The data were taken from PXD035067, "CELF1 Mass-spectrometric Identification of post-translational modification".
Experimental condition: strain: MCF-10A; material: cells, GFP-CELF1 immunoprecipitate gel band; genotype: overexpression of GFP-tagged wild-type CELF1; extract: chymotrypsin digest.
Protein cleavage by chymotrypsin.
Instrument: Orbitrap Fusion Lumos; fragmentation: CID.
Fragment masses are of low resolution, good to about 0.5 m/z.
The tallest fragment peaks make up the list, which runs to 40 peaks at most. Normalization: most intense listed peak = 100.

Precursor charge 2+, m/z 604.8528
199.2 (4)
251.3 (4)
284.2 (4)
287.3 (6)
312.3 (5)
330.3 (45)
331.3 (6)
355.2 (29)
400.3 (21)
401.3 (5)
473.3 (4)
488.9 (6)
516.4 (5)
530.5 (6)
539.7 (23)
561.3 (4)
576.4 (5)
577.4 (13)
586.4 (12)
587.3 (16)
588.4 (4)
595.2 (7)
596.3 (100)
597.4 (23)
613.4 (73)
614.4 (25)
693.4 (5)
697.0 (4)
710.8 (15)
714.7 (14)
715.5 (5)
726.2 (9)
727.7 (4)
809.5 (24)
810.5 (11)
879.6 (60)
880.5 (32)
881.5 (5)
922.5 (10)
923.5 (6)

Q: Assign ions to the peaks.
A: b(3) 287.3; y(3)-H2O 312.3; y(3) 330.3; b(4) 400.3; b(4) M+1 401.3; b(9)++ 488.9; y(4) 516.4; y(5) 613.4; y(5) M+1 614.4; b(7) 693.4; y(7) 809.5; y(7) M+1 810.5; b(8) 879.6; b(8) M+1 880.5; y(8) 922.5; y(8) M+1 923.5

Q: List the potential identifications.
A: TGKLPVPWPTL (confidence 99%)

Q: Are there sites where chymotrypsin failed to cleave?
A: No site was missed.

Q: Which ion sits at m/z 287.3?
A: m/z 287.3 is labelled b(3), which refers to the first 3 residues (TGK), charge 1+.